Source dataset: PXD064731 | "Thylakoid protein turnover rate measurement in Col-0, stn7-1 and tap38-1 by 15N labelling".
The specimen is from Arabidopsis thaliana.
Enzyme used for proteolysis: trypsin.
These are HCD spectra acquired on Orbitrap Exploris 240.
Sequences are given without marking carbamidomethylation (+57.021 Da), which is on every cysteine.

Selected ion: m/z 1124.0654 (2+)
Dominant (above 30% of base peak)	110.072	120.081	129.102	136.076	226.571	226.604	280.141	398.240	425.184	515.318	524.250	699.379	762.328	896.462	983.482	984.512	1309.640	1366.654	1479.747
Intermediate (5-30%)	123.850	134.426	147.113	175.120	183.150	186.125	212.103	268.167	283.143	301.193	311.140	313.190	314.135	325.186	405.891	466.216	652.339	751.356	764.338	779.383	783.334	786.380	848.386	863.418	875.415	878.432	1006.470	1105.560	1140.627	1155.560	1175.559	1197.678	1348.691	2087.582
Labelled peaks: 147.113 = y1 +K, 896.462 = y8, 983.482 = y9 +S, 1309.640 = y12 +PTQ, 1366.654 = y13 +G, 1479.747 = y14 +L, 311.140 = b2 +YF, 425.184 = b3 +N, 524.250 = b4 +V, 129.102 = y1-H2O, 878.432 = y8-H2O, 751.356 = b6-NH3, 283.143 = a2, 268.167 = internal LGP, 120.081 = immonium F, 136.076 = immonium Y
First choice: YFNVMILGPTQSPYEGGVFK, probability 0.90
Chemical formula: C106H155N23O29S | Calculated monoisotopic mass: 2246.1082 Da | Intensity explained: 37% | Backbone bonds with an ion: 9 of 19 | Order taken from the database: Y1-F2, M5-I6, P9-Q11, P13-F19